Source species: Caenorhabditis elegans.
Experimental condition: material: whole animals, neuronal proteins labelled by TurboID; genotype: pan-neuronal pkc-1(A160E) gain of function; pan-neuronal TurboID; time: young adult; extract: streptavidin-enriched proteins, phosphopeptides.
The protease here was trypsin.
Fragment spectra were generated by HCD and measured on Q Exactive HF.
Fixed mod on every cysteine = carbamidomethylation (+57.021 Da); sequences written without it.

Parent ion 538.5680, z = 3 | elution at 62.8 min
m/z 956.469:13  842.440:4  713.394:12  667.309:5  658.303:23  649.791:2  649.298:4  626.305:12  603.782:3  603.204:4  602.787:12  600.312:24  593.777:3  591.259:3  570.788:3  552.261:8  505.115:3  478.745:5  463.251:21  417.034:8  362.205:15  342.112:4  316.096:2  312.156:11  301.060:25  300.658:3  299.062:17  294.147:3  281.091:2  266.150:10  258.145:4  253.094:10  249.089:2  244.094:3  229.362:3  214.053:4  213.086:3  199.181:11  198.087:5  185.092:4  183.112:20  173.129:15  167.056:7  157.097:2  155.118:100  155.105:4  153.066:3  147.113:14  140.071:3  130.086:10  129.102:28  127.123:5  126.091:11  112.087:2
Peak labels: 129.102 -> y_1-H2O, 130.086 -> y_1-NH3, 147.113 -> y_1, 183.112 -> b_2-H3PO4, 244.094 -> int(NE), 249.089 -> int(TM(+15.99)), 253.094 -> a_2, 258.145 -> y_2-NH3, 281.091 -> b_2, 300.658 -> y_5++, 312.156 -> b_3-H3PO4, 362.205 -> y_3, 463.251 -> y_4, 478.745 -> y_8++, 552.261 -> y_9++, 570.788 -> y_10-CH4SO++, 593.777 -> y_10-H2O++, 600.312 -> y_5, 602.787 -> y_10++, 658.303 -> y_11-H2O++, 667.309 -> y_11++, 713.394 -> y_6, 842.440 -> y_7
Leading candidate: S(+79.97)IETM(+15.99)NEIHTSQK
Assignment confidence: secure, 99%
Molecular formula: C62H105N18O28PS
Error: +1.1 ppm
Backbone bonds with an ion: 10 of 12
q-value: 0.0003
Organism: Caenorhabditis elegans
Neutral mass: 1612.682 Da
Residues whose order the peaks leave open: S1-I2, S11-Q12